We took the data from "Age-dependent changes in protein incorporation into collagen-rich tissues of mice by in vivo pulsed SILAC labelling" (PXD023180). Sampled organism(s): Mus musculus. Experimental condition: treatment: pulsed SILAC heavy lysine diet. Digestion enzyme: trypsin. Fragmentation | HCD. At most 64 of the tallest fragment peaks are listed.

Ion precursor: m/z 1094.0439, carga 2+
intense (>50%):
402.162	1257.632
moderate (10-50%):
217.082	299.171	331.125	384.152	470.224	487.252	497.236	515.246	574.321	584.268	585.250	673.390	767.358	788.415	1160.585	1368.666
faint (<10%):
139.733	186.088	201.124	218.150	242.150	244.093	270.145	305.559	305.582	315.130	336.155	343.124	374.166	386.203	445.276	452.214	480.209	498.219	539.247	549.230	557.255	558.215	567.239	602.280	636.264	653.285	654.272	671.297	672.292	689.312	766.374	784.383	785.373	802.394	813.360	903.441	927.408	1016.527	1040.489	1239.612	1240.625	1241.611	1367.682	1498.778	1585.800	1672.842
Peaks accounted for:
m/z 218.150: y2
m/z 445.276: y4
m/z 574.321: y5
m/z 673.390: y6
m/z 788.415: y7
m/z 903.441: y8
m/z 1016.527: y9
m/z 1160.585: y11
m/z 1257.632: y12
m/z 1498.778: y14
m/z 1585.800: y15
m/z 1672.842: y16
m/z 217.082: b2
m/z 331.125: b3
m/z 402.162: b4
m/z 515.246: b5
m/z 602.280: b6
m/z 689.312: b7
m/z 802.394: b8
m/z 201.124: y2-NH3
m/z 1239.612: y12-H2O
m/z 1367.682: y13-H2O
m/z 1368.666: y13-NH3
m/z 384.152: b4-H2O
m/z 497.236: b5-H2O
m/z 498.219: b5-NH3
m/z 584.268: b6-H2O
m/z 585.250: b6-NH3
m/z 671.297: b7-H2O
m/z 784.383: b8-H2O
m/z 785.373: b8-NH3
m/z 374.166: a4
m/z 487.252: a5
m/z 186.088: NA internal
m/z 242.150: LQ internal
m/z 244.093: EN internal
m/z 299.171: NAL internal
m/z 315.130: ENA internal
m/z 386.203: NALS internal
m/z 470.224: PGSLD internal
m/z 672.292: b7-H2O 13C
m/z 1240.625: y12-H2O 13C
m/z 1241.611: y12-H2O 13C2
Hits: {"SENALSSLQPGSLDDVENLAK": "secure, 99%"}
Modifications: none; Elemental formula: C91H151N25O37; Calculated monoisotopic mass: 2186.0703 Da; Precursor mass error: +1.4 ppm; Explained intensity: 80%; Backbone bonds with an ion: 16 of 20; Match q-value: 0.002; Protein: Chondroadherin (Chad, O55226); Protein's organism: Mus musculus; Termini: one end was not made by the enzyme; Order not shown by the fragments: S1-E2, G11-S12, N18-L19, A20-K21